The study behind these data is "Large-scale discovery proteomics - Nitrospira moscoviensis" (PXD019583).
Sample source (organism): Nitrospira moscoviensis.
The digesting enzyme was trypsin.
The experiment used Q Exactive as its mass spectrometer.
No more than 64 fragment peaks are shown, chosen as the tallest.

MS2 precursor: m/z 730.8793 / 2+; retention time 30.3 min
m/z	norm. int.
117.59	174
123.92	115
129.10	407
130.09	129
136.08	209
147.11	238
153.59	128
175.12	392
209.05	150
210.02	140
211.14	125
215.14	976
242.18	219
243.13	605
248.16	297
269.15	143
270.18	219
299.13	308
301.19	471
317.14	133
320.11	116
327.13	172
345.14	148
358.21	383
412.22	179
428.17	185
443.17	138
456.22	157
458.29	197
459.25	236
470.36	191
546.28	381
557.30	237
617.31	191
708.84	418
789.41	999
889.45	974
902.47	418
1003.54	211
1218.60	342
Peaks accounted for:
  129.10 y(1)-H2O
  130.09 y(1)-NH3
  147.11 y(1)
  215.14 a(2)
  243.13 b(2)
  301.19 y(3)
  317.14 internal-SGAT
  345.14 internal-ESGA
  358.21 y(4)
  459.25 y(5)
  546.28 y(6)
  557.30 y(13)-H2O++
  789.41 y(9)
  1003.54 y(11)
Best candidate: IESGATITAASTGPGK
Posterior probability: 99%
Competing matches: none
Intensity explained: 47%
Cleavages seen: 8 of 15
Observed mass: 1459.744 Da